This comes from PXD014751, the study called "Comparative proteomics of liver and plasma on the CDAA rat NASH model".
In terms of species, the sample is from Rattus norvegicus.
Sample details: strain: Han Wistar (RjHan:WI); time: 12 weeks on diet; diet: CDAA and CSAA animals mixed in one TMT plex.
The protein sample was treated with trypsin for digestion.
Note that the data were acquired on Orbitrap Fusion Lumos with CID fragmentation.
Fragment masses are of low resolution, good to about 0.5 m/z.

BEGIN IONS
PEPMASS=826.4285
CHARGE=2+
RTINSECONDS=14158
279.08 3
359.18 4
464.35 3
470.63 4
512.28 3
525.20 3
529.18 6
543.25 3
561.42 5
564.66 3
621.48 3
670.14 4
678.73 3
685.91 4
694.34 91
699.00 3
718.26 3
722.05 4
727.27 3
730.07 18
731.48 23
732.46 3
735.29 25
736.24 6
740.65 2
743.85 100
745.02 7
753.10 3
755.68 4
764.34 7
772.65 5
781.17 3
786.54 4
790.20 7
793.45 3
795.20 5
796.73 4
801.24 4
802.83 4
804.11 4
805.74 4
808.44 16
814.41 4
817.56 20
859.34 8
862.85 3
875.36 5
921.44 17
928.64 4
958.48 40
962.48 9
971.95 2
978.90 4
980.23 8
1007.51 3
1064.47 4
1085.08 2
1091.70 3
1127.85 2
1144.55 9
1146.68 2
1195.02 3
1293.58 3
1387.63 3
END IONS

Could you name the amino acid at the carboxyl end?
That is phenylalanine (F).

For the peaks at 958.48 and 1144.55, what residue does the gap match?
Peak-to-peak difference 186.07; matches tryptophan (W), residue mass 186.08.

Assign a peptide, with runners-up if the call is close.
[+229.1629]-ETTGIQVWNEVF, probability 99%

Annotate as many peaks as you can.
359.18 -> b1; 543.25 -> b3-18; 561.42 -> b3; 694.34 -> y5; 731.48 -> b5; 732.46 -> b5 M+1; 793.45 -> y6; 817.56 -> precursor-18(2+); 859.34 -> b6; 921.44 -> y7; 958.48 -> b7; 1144.55 -> b8; 1293.58 -> y11; 1387.63 -> b10

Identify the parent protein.
Atlastin GTPase 2 (Atl2, A0ABK0L7Q4), residues 146 to 157; it is shared, with other genes numbering 1.

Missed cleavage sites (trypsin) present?
None were missed.

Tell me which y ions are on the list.
y5, y6, y7 and y11.